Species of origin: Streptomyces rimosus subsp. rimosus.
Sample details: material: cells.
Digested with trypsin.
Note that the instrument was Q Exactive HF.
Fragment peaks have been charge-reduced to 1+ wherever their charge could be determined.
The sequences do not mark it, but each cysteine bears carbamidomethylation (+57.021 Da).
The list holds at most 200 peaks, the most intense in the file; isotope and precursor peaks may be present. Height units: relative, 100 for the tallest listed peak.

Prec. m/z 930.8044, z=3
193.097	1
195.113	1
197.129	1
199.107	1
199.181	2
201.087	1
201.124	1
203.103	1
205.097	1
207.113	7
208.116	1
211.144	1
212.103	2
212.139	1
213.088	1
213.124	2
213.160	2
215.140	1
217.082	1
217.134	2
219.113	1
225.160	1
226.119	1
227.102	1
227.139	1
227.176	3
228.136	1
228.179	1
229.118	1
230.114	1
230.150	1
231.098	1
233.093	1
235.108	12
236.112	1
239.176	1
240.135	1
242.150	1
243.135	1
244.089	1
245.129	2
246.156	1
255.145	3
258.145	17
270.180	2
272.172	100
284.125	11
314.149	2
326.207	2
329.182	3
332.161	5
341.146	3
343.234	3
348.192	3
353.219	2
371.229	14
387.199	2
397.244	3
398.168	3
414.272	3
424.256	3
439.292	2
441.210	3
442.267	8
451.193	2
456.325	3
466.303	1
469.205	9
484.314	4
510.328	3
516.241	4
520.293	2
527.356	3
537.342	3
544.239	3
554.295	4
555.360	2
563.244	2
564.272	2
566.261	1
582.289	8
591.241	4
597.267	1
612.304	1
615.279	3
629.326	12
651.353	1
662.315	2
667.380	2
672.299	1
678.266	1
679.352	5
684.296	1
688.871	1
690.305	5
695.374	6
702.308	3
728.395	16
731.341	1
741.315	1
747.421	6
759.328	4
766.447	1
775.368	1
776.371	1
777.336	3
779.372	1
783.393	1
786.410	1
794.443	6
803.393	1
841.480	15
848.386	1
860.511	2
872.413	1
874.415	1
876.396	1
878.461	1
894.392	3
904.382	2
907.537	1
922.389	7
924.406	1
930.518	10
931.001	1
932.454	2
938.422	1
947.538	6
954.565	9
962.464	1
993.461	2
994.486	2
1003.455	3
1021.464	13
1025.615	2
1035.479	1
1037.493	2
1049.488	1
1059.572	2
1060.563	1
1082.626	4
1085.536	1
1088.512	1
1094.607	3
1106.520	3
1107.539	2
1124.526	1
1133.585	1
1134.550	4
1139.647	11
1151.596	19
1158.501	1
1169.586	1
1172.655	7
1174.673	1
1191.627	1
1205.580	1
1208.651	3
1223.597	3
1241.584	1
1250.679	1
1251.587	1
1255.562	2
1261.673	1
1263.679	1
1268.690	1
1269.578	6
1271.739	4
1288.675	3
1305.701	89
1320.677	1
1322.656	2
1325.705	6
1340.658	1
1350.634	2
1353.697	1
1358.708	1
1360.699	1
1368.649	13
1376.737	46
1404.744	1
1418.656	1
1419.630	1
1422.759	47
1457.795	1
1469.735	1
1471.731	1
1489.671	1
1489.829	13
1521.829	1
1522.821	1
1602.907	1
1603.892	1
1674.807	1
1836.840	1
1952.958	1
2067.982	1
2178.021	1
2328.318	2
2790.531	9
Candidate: AYLPFSPDASGYVPGEGGALLVLEDPR
Confidence: near certain
Modifications: none
Error: +0.1 ppm
Matched intensity: 41%
Cleavages seen: 19 of 26
Protein: Actinorhodin polyketide putative beta-ketoacyl synthase 2 (SRIMR7_02400, A0ABY3YSM7)
Location: 232-258
Order taken from the database: A1-Y2, P4-S6, P7-A9, G18-A19, P26-R27
Ion assignments: y2 (272.17) | y3 (387.20) | y4 (516.24) | y5 (629.33) | y6 (728.40) | y7 (841.48) | y8 (954.57) | y10 (1082.63) | y11 (1139.65) | y12 (1268.69) | y13 (1325.71) | y14 (1422.76) | y15 (1521.83) | b2 (235.11) | b3 (348.19) | b6 (679.35) | b9 (962.46) | b10 (1049.49) | b11 (1106.52) | b12 (1269.58) | b13 (1368.65) | b19 (1836.84) | y2-NH3 (255.15) | y5-NH3 (612.30) | y12-H2O (1250.68) | y14-H2O (1404.74) | b11-H2O (1088.51) | b13-H2O (1350.63) | a2 (207.11) | a6 (651.35) | a12 (1241.58) | a13 (1340.66) | internal GAL (242.15) | internal PDA (284.13) | internal PFS-H2O (314.15) | internal PFS (332.16) | internal PGEG (341.15) | internal PGEGG (398.17) | internal PGEGGA (469.21) | internal PFSPD (544.24) | internal PDASGY (591.24) | internal PFSPDA (615.28) | a2 isotope (208.12) | b2 isotope (236.11) | y15 isotope (1522.82)